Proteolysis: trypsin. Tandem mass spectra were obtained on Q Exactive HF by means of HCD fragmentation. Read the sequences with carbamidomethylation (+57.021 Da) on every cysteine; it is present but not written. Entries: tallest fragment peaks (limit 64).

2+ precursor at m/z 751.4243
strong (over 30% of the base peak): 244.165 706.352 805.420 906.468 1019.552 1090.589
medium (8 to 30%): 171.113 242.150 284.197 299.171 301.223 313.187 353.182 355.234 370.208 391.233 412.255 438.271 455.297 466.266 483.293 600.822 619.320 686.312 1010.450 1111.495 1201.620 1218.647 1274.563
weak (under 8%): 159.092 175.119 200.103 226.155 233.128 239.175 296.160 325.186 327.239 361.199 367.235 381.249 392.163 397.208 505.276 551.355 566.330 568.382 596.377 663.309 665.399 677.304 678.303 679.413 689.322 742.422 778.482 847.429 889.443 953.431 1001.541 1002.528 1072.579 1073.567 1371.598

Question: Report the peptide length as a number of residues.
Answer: 14 residues in total.

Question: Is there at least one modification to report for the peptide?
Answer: Modifications to report: none.

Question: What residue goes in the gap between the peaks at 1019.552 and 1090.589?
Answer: A gap of 71.037 fits alanine (A), residue mass 71.037.

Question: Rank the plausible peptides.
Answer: LGLQALTVSNNFPK 99%

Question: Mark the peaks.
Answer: y8 = 906.47, y10 = 1090.59, y9 = 1019.55, y6 = 706.35, y7 = 805.42, y2 = 244.17, b5 = 483.29, int. LQ = 242.15, int. GLQA = 370.21, int. GLQ = 299.17, b4 = 412.26, b3 = 284.20, b5-NH3 = 466.27, y11-H2O^2 = 600.82, y11 = 1218.65, b2 = 171.11, int. LQA = 313.19, a5 = 455.30, y5 = 619.32, y11-NH3 = 1201.62, y3 = 391.23, b6 = 596.38, int. QA = 200.10, a6 = 568.38, y9-NH3 = 1002.53, y8-NH3 = 889.44, y2-H2O = 226.16, y10-NH3 = 1073.57, y4 = 505.28, b7-H2O = 679.41, prec-H2O^2 = 742.42, y6-NH3 = 689.32, y10-H2O = 1072.58, b8-H2O = 778.48, y9-H2O = 1001.54